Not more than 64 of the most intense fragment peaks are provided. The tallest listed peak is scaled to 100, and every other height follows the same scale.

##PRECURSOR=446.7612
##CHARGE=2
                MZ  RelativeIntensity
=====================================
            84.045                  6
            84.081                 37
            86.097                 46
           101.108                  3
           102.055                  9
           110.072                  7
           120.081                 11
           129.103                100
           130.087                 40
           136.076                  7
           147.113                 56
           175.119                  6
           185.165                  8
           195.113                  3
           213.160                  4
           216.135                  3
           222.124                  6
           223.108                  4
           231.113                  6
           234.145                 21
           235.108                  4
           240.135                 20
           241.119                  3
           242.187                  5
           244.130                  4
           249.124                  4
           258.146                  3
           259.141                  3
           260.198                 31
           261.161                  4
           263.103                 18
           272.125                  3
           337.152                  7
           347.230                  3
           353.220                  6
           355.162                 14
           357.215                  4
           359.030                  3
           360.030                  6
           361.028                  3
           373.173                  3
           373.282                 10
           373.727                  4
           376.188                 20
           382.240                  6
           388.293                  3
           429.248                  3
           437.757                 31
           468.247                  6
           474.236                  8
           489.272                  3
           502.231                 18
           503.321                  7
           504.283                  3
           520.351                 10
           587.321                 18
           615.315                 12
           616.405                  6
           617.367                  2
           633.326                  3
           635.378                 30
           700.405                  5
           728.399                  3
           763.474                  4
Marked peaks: 147.113 y1; 260.198 y2; 373.282 y3; 520.351 y4; 635.378 y5; 763.474 y6; 382.240 y6^2; 258.146 b2; 373.173 b3; 633.326 b5; 129.103 y1-H2O; 130.087 y1-NH3; 242.187 y2-H2O; 503.321 y4-NH3; 373.727 y6-NH3^2; 240.135 b2-H2O; 241.119 b2-NH3; 355.162 b3-H2O; 502.231 b4-H2O; 615.315 b5-H2O; 728.399 b6-H2O; 102.055 a1; 437.757 prec-H2O^2; 216.135 int. KN[Deamidated]-CO; 235.108 int. N[Deamidated]F-CO; 244.130 int. KN[Deamidated]; 261.161 int. FL; 263.103 int. N[Deamidated]F; 376.188 int. N[Deamidated]FL; 489.272 int. N[Deamidated]FLI; 504.283 int. KN[Deamidated]FL; 84.045 Imm-E-H2O; 84.081 Imm-K-NH3; 86.097 Imm-L/I; 101.108 Imm-K; 120.081 Imm-F
Candidate: EKN[Deamidated]FLIK
Reliability: 0.75
Other contenders: other, 0.25
Precursor neutral mass: 891.508 Da

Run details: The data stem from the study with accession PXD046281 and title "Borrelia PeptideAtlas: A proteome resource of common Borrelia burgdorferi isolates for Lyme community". Sample source (organism): Borreliella burgdorferi. Recorded for this sample: run type: fraction series; strain: B31-5A4; extract: total proteome, high pH reversed-phase fractionation; fraction: fraction 13.